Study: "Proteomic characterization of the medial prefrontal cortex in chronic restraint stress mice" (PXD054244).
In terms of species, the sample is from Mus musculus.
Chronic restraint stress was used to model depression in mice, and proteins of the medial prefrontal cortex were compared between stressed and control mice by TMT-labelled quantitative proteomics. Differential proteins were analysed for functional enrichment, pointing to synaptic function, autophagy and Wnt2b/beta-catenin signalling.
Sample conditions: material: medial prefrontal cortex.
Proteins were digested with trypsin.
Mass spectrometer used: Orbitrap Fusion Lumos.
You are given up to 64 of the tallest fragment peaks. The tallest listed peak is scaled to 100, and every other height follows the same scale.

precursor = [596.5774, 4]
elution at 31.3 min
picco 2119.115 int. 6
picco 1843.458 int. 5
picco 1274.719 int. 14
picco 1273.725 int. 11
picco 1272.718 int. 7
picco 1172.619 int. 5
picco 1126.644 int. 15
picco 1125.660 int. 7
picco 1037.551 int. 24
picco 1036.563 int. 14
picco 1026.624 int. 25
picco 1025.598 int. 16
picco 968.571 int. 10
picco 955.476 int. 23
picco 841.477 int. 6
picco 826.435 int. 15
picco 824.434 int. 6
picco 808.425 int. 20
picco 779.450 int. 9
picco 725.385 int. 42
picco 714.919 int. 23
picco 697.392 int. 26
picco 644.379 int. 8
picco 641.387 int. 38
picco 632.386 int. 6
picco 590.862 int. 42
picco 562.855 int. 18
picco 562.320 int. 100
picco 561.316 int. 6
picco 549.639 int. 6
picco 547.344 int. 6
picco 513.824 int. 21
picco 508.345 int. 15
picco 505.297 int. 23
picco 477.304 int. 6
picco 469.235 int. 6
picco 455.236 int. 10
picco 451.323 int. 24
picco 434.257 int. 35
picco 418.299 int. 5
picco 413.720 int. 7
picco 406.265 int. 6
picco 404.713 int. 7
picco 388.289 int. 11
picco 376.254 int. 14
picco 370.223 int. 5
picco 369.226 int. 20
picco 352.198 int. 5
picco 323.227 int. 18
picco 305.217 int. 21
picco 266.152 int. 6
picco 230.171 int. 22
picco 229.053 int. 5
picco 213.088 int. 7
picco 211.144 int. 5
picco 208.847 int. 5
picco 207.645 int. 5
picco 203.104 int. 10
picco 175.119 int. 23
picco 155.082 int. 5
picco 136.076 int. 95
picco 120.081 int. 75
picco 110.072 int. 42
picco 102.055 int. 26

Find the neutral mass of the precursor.
Using (m/z − 1.00728) × 4, the mass is 2382.280 Da.

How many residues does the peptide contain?
Peptide length = 16 residues.

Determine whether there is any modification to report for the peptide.
Yes - a TMTpro tag on the N-terminus and a TMTpro tag on K13.

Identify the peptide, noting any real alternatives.
[TMTpro]-EAGYTEFTGPPQK[TMTpro]PPR - probable, 90%

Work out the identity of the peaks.
ion	m/z
b3	562.32
immonium Y	136.08
immonium F	120.08
b4	725.39
y8++	590.86
y9++	641.39
b1	434.26
immonium E	102.06
b6	955.48
b2	505.30
y1	175.12
y10++	714.92
y6++	513.82
cleaved tag	305.22
y3	369.23
b5-H2O	808.43
b5	826.44
y11++	779.45
a1	406.27
a2	477.30
y9-H2O++	632.39
y3-NH3	352.20
int GP	155.08

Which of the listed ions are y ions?
y1, y3, y6, y8, y9, y10 and y11.

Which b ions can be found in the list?
b1, b2, b3, b4, b5 and b6.